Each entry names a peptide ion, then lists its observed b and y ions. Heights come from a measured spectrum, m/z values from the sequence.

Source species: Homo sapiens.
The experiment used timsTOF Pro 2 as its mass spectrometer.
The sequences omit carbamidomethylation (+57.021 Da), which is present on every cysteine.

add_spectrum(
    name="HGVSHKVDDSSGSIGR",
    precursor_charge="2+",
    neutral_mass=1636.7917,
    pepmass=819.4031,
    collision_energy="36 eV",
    MZ=[663.34, 893.40, 975.46, 992.46, 1149.53, 1406.67],
    rel=[100.0, 21.3, 48.9, 25.5, 46.8, 21.3],
    ann=["y7", "y9", "b9", "y10", "b11", "b14"]
)

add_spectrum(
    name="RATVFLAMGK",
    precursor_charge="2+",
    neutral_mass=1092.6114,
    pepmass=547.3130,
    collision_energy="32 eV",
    MZ=[335.17, 406.21, 428.26, 575.33, 666.36, 688.41, 759.45, 866.48, 890.49, 947.51],
    rel=[93.2, 54.2, 47.5, 20.3, 40.7, 59.3, 88.1, 84.8, 49.1, 100.0],
    ann=["y3", "y4", "b4", "b5", "y6", "b6", "b7", "y8", "b8", "b9"]
)

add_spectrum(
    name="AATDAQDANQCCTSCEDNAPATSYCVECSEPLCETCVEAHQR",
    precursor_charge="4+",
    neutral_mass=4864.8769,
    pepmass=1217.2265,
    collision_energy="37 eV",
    MZ=[359.16, 558.25, 744.32, 814.86, 858.36, 858.38, 1002.91, 1052.45, 1132.46, 1146.45, 1214.00, 1257.51, 1308.04, 1392.08, 1407.53, 1484.62],
    rel=[26.8, 62.2, 67.1, 89.0, 50.0, 15.9, 67.1, 48.8, 100.0, 18.3, 87.8, 45.1, 31.7, 40.2, 12.2, 90.2],
    ann=["b4", "b6", "b8", "y13^2+", "b9", "y14^2+", "y16^2+", "y17^2+", "y18^2+", "b11", "y19^2+", "y20^2+", "y21^2+", "y23^2+", "b13", "y25^2+"]
)

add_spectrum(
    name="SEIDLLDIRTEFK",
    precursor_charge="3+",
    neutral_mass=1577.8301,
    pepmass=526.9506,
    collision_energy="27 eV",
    MZ=[217.08, 294.18, 397.23, 511.29, 524.27, 567.83, 625.34, 680.37, 681.89, 793.46, 908.48, 1021.57, 1134.65, 1249.68],
    rel=[43.9, 33.1, 31.2, 45.2, 14.0, 33.8, 100.0, 15.9, 14.0, 19.8, 14.6, 13.4, 6.4, 28.7],
    ann=["b2", "y2", "y6^2+", "y8^2+", "y4", "y9^2+", "y10^2+", "y5", "y11^2+", "y6", "y7", "y8", "y9", "y10"]
)

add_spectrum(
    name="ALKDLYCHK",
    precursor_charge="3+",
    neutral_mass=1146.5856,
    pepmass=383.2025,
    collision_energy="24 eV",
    MZ=[444.20, 501.25, 538.78, 541.33, 607.27, 720.35, 835.38],
    rel=[43.8, 15.6, 59.4, 62.5, 60.9, 100.0, 46.9],
    ann=["y3", "b8^2+", "y8^2+", "b5", "y4", "y5", "y6"]
)

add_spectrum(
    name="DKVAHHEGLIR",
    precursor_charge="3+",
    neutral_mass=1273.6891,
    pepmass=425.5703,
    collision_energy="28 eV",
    MZ=[244.13, 288.20, 343.20, 362.71, 401.29, 431.24, 458.31, 466.76, 516.29, 551.29, 587.35, 688.35, 724.41, 874.42],
    rel=[9.7, 18.1, 31.3, 25.1, 18.1, 22.0, 100.0, 28.6, 31.3, 17.2, 94.7, 9.7, 66.1, 4.4],
    ann=["b2", "y2", "b3", "y6^2+", "y3", "y7^2+", "y4", "y8^2+", "y9^2+", "b5", "y5", "b6", "y6", "b8"]
)

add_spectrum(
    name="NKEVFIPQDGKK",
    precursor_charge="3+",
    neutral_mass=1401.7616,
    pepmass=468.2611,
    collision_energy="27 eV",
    MZ=[275.21, 332.23, 336.69, 372.19, 447.26, 471.26, 575.31, 618.32, 672.37, 731.41, 785.45, 932.52],
    rel=[24.8, 17.4, 26.7, 18.2, 34.4, 43.3, 64.5, 37.8, 100.0, 21.9, 3.7, 22.6],
    ann=["y2", "y3", "y6^2+", "b3", "y4", "b4", "y5", "b5", "y6", "b6", "y7", "y8"]
)

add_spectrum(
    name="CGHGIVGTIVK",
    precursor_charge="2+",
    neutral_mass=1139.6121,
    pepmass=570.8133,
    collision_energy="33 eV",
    MZ=[355.12, 412.14, 460.31, 517.33, 525.22, 616.40, 624.29, 681.31, 782.36, 786.51, 895.45, 994.51],
    rel=[25.0, 78.4, 12.5, 26.1, 70.5, 23.9, 73.9, 80.7, 100.0, 54.5, 47.7, 29.5],
    ann=["b3", "b4", "y4", "y5", "b5", "y6", "b6", "b7", "b8", "y8", "b9", "b10"]
)

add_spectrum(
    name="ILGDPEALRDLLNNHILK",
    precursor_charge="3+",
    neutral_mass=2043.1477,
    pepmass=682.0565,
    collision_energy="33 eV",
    MZ=[284.20, 399.22, 823.47, 836.44, 909.50, 966.04],
    rel=[41.6, 23.6, 50.6, 37.6, 100.0, 22.5],
    ann=["b3", "b4", "y14^2+", "b15^2+", "y16^2+", "y17^2+"]
)

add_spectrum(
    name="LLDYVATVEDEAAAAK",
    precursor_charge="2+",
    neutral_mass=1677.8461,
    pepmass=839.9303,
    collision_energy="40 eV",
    MZ=[342.20, 505.27, 804.37, 903.44, 1004.49, 1075.53, 1337.66],
    rel=[21.9, 100.0, 24.0, 10.4, 24.0, 50.0, 40.6],
    ann=["b3", "b4", "y8", "y9", "y10", "y11", "y13"]
)

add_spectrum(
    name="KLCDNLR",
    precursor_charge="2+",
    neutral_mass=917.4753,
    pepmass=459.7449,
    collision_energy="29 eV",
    MZ=[402.22, 402.25, 517.24, 517.27, 631.29, 677.30, 790.39],
    rel=[14.3, 43.7, 3.3, 25.1, 15.3, 100.0, 77.8],
    ann=["b3", "y3", "b4", "y4", "b5", "y5", "y6"]
)

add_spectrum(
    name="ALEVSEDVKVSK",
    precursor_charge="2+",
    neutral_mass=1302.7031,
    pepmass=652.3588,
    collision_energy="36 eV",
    MZ=[314.17, 413.24, 461.31, 500.27, 560.38, 675.40, 804.45, 891.48, 990.55, 1119.59],
    rel=[96.3, 53.1, 55.6, 100.0, 27.1, 37.0, 87.6, 43.2, 96.3, 33.3],
    ann=["b3", "b4", "y4", "b5", "y5", "y6", "y7", "y8", "y9", "y10"]
)

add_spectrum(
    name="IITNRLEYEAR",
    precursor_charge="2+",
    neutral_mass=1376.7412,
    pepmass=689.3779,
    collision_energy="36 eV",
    MZ=[246.16, 538.26, 598.37, 667.30, 711.45, 1003.56, 1132.60, 1203.64],
    rel=[55.8, 100.0, 23.2, 25.3, 11.6, 66.3, 37.9, 25.3],
    ann=["y2", "y4", "b5", "y5", "b6", "b8", "b9", "b10"]
)

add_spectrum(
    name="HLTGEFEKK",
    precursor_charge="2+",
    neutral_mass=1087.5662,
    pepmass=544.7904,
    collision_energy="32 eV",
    MZ=[251.15, 275.21, 352.20, 404.25, 409.22, 538.26, 551.32, 680.36, 685.33, 737.38, 814.37, 838.43, 942.47, 951.51],
    rel=[97.4, 69.3, 58.2, 55.6, 44.4, 96.1, 100.0, 13.7, 36.6, 18.3, 59.5, 93.5, 61.4, 18.3],
    ann=["b2", "y2", "b3", "y3", "b4", "b5", "y4", "y5", "b6", "y6", "b7", "y7", "b8", "y8"]
)